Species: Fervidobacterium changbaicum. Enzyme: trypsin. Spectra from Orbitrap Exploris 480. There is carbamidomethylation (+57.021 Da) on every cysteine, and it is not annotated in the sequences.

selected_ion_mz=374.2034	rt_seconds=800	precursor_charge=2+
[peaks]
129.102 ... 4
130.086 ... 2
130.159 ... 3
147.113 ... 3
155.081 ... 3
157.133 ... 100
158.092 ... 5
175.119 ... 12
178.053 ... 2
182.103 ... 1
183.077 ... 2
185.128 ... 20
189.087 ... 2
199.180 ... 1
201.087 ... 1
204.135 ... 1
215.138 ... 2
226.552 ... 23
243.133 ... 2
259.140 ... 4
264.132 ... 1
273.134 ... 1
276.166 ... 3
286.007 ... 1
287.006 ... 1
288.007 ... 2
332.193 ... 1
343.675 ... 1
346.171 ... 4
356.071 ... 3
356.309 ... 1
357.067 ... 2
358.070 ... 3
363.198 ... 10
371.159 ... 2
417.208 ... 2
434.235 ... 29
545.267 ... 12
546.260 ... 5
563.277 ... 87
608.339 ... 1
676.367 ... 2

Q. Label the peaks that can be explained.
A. y1 (175.12) | y2 (276.17) | y3 (363.20) | y4 (434.24) | y5 (563.28) | y6 (676.37) | b2 (185.13) | y1-NH3 (158.09) | y2-NH3 (259.14) | y3-NH3 (346.17) | y4-NH3 (417.21) | y5-H2O (545.27) | y5-H2O++ (273.13) | a2 (157.13) | internal-EA-H2O (183.08) | internal-ST (189.09) | internal-EA (201.09) | internal-IE-CO (215.14) | internal-IE (243.13)

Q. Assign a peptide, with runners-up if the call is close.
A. AIEASTR, 99%

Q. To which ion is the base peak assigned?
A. Assignment for m/z 157.133: a2, i.e. the first 2 residues (AI), charge 1+, minus CO.